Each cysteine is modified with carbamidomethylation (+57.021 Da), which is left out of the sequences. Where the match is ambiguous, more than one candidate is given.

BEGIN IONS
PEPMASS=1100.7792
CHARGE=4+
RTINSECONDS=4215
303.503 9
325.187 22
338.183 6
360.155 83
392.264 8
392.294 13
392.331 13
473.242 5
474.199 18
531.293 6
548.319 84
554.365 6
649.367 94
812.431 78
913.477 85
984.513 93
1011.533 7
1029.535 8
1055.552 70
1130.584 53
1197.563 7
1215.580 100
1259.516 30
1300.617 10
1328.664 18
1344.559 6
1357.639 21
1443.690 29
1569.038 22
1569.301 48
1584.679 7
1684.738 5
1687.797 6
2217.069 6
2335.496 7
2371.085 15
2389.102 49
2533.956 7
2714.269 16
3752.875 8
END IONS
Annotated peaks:
325.187  y5++
338.183  y2
360.155  int(PFD)
473.242  int(PFDI)
474.199  int(NPFD)
531.293  y4-NH3
548.319  y4
554.365  b5
649.367  y5
812.431  y6
913.477  y7
984.513  y8
1011.533  b9-H2O
1029.535  b9
1055.552  y9
1130.584  b10
1197.563  y10-H2O
1215.580  y10
1328.664  y11
1443.690  y12
2371.085  b21-H2O
2389.102  b21
Call: KILQACESVTPNEDSHTLSYDPLNPFDICAATYTPIYR (prob. 0.90)
Chemical formula: C194H295N49O64S2
Error: +2.3 ppm
Bond coverage: 14 of 37
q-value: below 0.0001
Residues the ladder does not order: K1-A5, C6-V9, P11-D21, P22-F26, P35-I36, Y37-R38

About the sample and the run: The sample comes from Schistosoma mansoni. Sample conditions: material: esophageal fragment; time: adult, 45 days after mouse infection. Proteolytic enzyme: trypsin.